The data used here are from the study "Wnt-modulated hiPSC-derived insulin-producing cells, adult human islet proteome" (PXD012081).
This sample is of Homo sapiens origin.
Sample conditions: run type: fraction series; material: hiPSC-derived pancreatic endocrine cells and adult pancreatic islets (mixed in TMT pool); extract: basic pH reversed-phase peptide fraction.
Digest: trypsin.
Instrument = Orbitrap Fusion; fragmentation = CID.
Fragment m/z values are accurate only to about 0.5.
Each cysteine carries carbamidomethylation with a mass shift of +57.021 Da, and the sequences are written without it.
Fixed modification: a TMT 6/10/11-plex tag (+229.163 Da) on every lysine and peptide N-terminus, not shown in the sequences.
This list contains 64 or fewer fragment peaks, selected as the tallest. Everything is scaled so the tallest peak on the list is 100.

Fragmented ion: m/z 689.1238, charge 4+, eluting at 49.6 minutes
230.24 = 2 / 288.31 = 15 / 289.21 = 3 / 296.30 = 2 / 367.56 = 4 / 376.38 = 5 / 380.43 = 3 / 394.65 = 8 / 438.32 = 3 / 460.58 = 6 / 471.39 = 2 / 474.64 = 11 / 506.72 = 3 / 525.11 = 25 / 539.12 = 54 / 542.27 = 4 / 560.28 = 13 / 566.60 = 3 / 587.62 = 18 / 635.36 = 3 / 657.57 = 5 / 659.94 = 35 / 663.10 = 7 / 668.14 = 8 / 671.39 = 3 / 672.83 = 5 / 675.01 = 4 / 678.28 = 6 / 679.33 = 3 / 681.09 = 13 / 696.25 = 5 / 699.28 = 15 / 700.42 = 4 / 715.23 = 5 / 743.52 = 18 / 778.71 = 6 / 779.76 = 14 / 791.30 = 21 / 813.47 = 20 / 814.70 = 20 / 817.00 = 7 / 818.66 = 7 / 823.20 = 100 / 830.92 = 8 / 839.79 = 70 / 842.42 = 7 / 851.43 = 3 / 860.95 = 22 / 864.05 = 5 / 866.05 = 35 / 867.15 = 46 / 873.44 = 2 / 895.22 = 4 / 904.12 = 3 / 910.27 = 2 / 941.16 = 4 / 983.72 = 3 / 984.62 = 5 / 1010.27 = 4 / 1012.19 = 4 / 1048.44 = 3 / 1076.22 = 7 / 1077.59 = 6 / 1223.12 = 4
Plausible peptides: {"AKECEPPSAGAAVTARPGQEIR": "confident, 99%"}
Calculated monoisotopic mass: 2752.4696 Da
Intensity explained: 51%
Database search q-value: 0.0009
Source protein: Endoplasmic reticulum junction formation protein lunapark (LNPK, Q9C0E8)
Residues: 146-167
Protein's organism: Homo sapiens
Annotation: 288.31 -> y(2), 699.28 -> y(6), 791.30 -> y(16)^2, 839.79 -> y(17)^2, 560.28 -> y(17)^3, 904.12 -> y(18)^2, 394.65 -> b(3)^2, 474.64 -> b(4)^2, 539.12 -> b(5)^2, 587.62 -> b(6)^2, 743.52 -> b(10)^2, 814.70 -> b(12)^2, 864.05 -> b(13)^2, 779.76 -> b(19)^3, 823.20 -> b(20)^3, 700.42 -> y(6) M+1